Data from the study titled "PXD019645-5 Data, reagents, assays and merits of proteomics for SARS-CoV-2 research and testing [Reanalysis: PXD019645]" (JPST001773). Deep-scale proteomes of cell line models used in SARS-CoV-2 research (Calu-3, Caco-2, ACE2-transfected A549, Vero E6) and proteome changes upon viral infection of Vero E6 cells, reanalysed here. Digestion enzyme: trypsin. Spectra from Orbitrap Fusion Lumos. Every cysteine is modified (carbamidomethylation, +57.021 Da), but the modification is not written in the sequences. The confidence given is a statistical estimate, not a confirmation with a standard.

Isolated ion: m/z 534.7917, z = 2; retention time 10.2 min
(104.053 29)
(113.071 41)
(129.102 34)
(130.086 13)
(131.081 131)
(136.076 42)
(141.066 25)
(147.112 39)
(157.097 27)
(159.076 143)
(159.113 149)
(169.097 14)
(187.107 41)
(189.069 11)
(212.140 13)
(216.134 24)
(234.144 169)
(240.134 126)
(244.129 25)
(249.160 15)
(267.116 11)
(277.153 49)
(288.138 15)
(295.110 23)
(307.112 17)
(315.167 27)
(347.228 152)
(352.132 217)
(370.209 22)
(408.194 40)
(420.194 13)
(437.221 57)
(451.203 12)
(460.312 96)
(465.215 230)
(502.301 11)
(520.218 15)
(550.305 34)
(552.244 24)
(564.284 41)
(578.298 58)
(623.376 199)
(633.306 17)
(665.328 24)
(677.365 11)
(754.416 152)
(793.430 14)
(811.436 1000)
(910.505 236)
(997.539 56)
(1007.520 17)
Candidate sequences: {"ASVGMYLISK": 0.99}
Chemical formula: C48H81N11O14S
Calculated monoisotopic mass: 1067.5685 Da
Bond coverage: 9 of 9
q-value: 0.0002
Observed mass: 1067.569 Da
Residues the ladder does not order: none
Assignments: y7 = 811.436, y8 = 910.505, int(GMYL) = 465.215, int(GMY) = 352.132, y5 = 623.376, y2 = 234.144, y3 = 347.228, y6 = 754.416, int(SV-CO) = 159.113, b2 = 159.076, a2 = 131.081, b3-H2O = 240.134, y4 = 460.312, y9 = 997.539, int(YL) = 277.153, imm(Y) = 136.076, int(SV) = 187.107, int(MYL) = 408.194, y1 = 147.112, y1-H2O = 129.102, imm(M) = 104.053, int(VG) = 157.097, b4 = 315.167, b2-H2O = 141.066, int(SVG) = 244.129, y2-H2O = 216.134, int(MY) = 295.110, int(YL-CO) = 249.160, int(VGM) = 288.138, int(SV-H2O) = 169.097, y7-H2O = 793.430, y1-NH3 = 130.086, int(VGMY) = 451.203, int(GM) = 189.069, int(MY-CO) = 267.116